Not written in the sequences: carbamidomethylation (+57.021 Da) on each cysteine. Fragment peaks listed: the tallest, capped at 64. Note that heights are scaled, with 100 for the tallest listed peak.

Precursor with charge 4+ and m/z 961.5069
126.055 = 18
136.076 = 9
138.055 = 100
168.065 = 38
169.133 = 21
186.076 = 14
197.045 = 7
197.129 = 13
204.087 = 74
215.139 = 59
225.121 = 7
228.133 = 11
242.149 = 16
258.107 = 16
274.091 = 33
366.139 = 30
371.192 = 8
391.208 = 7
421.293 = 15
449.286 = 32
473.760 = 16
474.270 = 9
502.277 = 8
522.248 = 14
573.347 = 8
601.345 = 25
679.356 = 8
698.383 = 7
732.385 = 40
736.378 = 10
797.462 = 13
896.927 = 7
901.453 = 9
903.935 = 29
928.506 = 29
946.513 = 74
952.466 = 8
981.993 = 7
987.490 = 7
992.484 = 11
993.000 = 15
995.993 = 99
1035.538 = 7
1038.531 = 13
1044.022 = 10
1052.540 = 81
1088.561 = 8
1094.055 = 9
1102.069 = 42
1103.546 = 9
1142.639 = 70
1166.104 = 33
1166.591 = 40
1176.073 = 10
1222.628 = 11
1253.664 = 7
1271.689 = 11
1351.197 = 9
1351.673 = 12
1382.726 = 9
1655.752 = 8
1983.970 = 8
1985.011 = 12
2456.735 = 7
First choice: VVLHPDFNIQNYNHDIALVQLQEPVPLGPHVMPV (confidence 0.90)
Modifications: none
Calculated mass: 3841.9978 Da
Bond coverage: 13 of 33
Protein: Isoform 2 of Mannan-binding lectin serine protease 1 (MASP1, P48740-2)
Cleavage: one end was not made by the enzyme
Peaks accounted for:
215.139,y_2
679.356,y_6
736.378,y_7
946.513,y_9
473.760,y_9(2+)
1142.639,y_11
1271.689,y_12
449.286,b_4
903.935,b_15(2+)
995.993,b_17(2+)
1052.540,b_18(2+)
1102.069,b_19(2+)
1166.104,b_20(2+)
1222.628,b_21(2+)
1351.197,b_23(2+)
197.129,y_2-H2O
1253.664,y_12-H2O
1382.726,y_13-NH3
987.490,b_17-NH3(2+)
1044.022,b_18-NH3(2+)
421.293,a_4
228.133,internal-NI
242.149,internal-IQ
258.107,internal-QE
371.192,internal-LQE
391.208,internal-GPHV
502.277,internal-PLGPH
601.345,internal-PLGPHV
136.076,imm. Y

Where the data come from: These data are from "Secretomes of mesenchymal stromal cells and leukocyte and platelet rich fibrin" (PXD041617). Taxonomy: Homo sapiens. Proteolysis: trypsin. Fragmentation: HCD; instrument: LTQ Orbitrap Elite.